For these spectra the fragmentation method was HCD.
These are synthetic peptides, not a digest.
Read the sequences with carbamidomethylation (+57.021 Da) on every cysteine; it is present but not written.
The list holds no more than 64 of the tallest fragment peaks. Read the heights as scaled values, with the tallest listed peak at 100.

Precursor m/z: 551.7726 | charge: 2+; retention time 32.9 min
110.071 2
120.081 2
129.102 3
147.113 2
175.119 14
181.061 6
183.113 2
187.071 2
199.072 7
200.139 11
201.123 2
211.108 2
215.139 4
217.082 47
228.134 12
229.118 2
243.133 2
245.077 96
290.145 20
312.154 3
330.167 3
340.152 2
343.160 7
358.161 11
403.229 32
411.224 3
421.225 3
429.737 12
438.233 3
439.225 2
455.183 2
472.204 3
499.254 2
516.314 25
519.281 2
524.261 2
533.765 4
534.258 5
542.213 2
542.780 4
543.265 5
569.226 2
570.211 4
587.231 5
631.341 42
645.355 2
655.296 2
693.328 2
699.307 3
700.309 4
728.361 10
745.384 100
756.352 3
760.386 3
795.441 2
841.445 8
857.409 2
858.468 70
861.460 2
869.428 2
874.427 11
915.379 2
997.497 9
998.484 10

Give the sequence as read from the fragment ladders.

The precursor's neutral mass is 1101.531 Da, given m/z 551.7726 and charge 2+.

The y-ion series, read from the C-terminus, with a start of 19.018 (water plus a proton):
y1 175.119: +156.101 = R
y2 290.145: +115.026 = D
y3 403.229: +113.084 = L/I
y4 516.314: +113.085 = L/I
y5 631.341: +115.027 = D
y6 745.384: +114.043 = N
y7 858.468: +113.084 = L/I
MH+ exceeds the last y ion by 244.07, corresponding to a gap that fits D + E, or M(+15.99) + P (order open)

b ladder (N-terminus first), start = proton (1.007):
b2 245.077: +244.070 = a gap that fits D + E, or M(+15.99) + P (order open)
b3 358.161: +113.084 = L/I
b4 472.204: +114.043 = N
b5 587.231: +115.027 = D
b6 700.309: +113.078 = L/I
From the end of the b ladder to the whole peptide (MH+, less water): 384.22 = a stretch that the mass alone does not identify

Together the steps give <244.070>LNDLLDR, with each open stretch written as its mass. L is written for L/I.

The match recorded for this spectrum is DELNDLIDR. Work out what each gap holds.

DE weighs 244.070, for the gap of 244.070.
The peptide's calculated mass is 1101.530 Da.

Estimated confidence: confident, 99%
Annotation:
175.119: y(1) +R
290.145: y(2) +D
403.229: y(3) +I
516.314: y(4) +L
631.341: y(5) +D
745.384: y(6) +N
858.468: y(7) +L
429.737: y(7)(2+)
245.077: b(2) +DE
358.161: b(3) +L
472.204: b(4) +N
587.231: b(5) +D
700.309: b(6) +L
728.361: y(6)-NH3
841.445: y(7)-NH3
421.225: y(7)-NH3(2+)
340.152: b(3)-H2O
569.226: b(5)-H2O
217.082: a(2)
330.167: a(3)
200.139: internal LN-CO
201.123: internal DL-CO
215.139: internal EL-CO
228.134: internal LN
229.118: internal DL
243.133: internal EL
343.160: internal LND